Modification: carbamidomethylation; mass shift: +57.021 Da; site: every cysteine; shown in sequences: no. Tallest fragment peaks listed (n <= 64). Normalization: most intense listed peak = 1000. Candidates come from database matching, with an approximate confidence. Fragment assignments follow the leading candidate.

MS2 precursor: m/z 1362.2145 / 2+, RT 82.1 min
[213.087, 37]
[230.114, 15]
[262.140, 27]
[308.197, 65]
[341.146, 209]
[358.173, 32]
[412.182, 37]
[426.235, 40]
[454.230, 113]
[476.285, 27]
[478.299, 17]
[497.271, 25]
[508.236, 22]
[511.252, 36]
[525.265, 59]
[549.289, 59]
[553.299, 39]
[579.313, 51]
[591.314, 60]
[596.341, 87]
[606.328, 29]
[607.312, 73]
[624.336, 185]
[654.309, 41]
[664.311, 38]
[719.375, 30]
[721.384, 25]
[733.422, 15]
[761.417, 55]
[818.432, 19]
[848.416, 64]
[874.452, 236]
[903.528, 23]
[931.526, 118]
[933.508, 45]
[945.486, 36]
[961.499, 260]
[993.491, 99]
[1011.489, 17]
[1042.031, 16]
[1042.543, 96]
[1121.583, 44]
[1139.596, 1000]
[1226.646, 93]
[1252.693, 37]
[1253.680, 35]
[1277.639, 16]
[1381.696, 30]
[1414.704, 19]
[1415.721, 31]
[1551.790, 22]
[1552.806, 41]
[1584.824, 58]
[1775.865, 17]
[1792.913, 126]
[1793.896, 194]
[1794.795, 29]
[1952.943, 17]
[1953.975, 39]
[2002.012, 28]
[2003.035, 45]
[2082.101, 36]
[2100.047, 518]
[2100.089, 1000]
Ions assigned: y2 262.140 | y5 549.289 | y6 664.311 | y8 874.452 | y9 945.486 | y10 1042.543 | y11 1139.596 | y17 1792.913 | y19 2003.035 | y20 2100.089 | b5 511.252 | b6 624.336 | b7 721.384 | b9 931.526 | b15 1584.824 | y11-H2O 1121.583 | y17-NH3 1775.865 | y20-NH3++ 1042.031 | b6-H2O 606.328 | b6-NH3 607.312 | a6 596.341 | a9 903.528 | int. PD 213.087 | int. LPP 308.197 | int. PDQ 341.146 | int. APDQ 412.182 | int. PDQL 454.230 | int. PPLPA 476.285 | int. PPAPID 591.314 | int. PANEEL 654.309
Candidate: VAPDQLPPLPANEELPPAPIDSSIDK, probability 0.99
Modifications: none
Explained intensity: 65%
Bonds covered: 11 of 25
From protein: Inorganic pyrophosphatase (SMACR_00229, A0A8S9A903)
Neutral mass: 2722.414 Da
Residues whose order the peaks leave open: V1-Q5, P8-L9, P10-L15, P19-I20, S22-I24, D25-K26

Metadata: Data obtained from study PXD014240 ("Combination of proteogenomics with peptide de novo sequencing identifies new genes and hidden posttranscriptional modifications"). Species sampled: Sordaria macrospora. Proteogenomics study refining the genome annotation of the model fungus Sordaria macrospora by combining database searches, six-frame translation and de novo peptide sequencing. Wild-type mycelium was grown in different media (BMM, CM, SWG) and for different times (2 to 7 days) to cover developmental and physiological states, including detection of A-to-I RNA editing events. Conditions of this sample: strain: R19027 (wild type); genotype: wild type; genome: PRJNA391581; material: mycelium; time: 7 days; medium: BMM liquid medium; method: trypsin digestion, pH 8. The digestion used trypsin.